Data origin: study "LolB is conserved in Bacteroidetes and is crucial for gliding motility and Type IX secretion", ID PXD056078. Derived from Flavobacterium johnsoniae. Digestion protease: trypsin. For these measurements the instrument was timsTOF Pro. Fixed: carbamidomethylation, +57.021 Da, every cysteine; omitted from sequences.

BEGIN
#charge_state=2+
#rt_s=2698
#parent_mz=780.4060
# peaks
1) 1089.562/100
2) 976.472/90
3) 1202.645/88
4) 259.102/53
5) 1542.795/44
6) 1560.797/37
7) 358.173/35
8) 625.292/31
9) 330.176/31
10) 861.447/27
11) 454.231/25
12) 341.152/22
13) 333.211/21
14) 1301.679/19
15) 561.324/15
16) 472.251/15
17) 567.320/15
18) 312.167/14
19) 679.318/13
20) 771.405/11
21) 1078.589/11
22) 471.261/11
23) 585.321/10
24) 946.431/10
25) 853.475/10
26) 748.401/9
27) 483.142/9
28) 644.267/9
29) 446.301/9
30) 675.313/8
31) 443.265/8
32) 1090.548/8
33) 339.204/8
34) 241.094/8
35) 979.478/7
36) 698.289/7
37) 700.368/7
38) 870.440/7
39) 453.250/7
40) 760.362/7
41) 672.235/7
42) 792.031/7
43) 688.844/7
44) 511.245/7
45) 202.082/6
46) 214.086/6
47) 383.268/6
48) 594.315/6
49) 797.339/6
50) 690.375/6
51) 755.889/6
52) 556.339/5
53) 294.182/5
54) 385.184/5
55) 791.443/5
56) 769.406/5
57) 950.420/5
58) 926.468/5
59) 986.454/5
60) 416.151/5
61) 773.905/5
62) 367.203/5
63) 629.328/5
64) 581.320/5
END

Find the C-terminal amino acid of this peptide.
Lysine (K).

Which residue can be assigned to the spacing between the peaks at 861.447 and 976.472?
The distance between the peaks is 115.025, which fits the residue mass of aspartate (D), 115.027.

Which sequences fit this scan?
SNGVILDNWDLSVK
Probability correct: 99%

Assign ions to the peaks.
- b2, 202.082
- b3-H2O, 241.094
- b3, 259.102
- a4, 330.176
- y3, 333.211
- b4, 358.173
- internal GVIL, 383.268
- a5, 443.265
- y4, 446.301
- b5-H2O, 453.250
- b5-NH3, 454.231
- b5, 471.261
- y5, 561.324
- b6-NH3, 567.320
- prec-H2O++, 771.405
- y7, 861.447
- y8, 976.472
- y9, 1089.562
- y10, 1202.645

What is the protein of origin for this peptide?
Chemotaxis protein MotB (SAMN05444388_11065, A0A1M5SNU0), residues 194 to 207.

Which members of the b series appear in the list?
b2, b3, b4 and b5.

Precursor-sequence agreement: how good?
We calculate m/z 780.4068, so the error is -1.1 ppm.